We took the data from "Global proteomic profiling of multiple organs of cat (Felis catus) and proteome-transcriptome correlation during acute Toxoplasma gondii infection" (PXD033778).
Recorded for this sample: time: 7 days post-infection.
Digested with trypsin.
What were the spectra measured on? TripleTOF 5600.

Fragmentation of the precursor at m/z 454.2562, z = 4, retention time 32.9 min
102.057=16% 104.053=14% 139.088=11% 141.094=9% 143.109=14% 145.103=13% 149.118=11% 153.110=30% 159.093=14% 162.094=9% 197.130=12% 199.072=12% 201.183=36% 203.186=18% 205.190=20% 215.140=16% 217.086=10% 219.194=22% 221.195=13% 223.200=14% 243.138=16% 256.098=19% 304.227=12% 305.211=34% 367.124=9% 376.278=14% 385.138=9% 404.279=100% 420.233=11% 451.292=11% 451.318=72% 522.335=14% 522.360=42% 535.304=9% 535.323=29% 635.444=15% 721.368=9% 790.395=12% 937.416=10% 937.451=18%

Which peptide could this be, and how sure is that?
1. (itraq8)-VMEGSELELAK(itraq8)	firm, 99%

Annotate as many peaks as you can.
404.279 b(1)
451.318 y(1)
522.360 y(2)
305.211 tag ion
535.323 b(2)
937.451 b(6)
635.444 y(3)
104.053 Imm-M
790.395 b(5)-H2O

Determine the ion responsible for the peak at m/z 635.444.
m/z 635.444 represents y(3), namely the last 3 residues (LAK), charge 1+.